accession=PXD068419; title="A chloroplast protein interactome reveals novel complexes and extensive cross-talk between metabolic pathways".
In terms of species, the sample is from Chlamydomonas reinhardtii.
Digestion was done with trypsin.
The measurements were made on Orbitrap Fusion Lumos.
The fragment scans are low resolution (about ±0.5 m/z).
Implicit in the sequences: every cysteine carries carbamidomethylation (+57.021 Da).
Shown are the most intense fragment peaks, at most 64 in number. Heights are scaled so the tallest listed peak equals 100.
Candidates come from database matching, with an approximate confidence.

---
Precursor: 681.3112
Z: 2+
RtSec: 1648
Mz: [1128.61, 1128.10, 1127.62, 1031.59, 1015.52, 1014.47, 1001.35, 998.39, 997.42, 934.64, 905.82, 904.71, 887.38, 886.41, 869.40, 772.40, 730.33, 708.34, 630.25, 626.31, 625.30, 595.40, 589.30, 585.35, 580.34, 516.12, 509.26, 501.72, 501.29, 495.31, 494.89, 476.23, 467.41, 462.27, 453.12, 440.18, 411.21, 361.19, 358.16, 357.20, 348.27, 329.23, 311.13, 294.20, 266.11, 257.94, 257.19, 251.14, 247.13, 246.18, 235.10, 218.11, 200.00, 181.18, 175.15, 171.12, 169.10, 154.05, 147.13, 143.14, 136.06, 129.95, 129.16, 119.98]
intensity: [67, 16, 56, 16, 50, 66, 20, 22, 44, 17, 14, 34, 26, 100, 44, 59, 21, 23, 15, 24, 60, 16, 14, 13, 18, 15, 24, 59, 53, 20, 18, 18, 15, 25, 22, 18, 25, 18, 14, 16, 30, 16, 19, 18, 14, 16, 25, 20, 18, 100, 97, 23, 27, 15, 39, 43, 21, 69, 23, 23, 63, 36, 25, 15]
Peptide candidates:
  SM(+15.99)LQNFYTDAR	99%
Mods: oxidation on M2 | Elemental formula: C58H88N16O20S | Monoisotopic mass: 1360.6082 Da | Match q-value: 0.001
Explained peaks: immonium F (119.98) | immonium Y (136.06) | y1 (175.15) | b2 (235.10) | y2 (246.18) | b3 (348.27) | y3 (361.19) | y4 (462.27) | b4 (476.23) | y5 (625.30) | y5 M+1 (626.31) | y6 (772.40) | y7 (886.41) | y7 M+1 (887.38) | b8 (1001.35) | y8 (1014.47) | y8 M+1 (1015.52) | y9 (1127.62)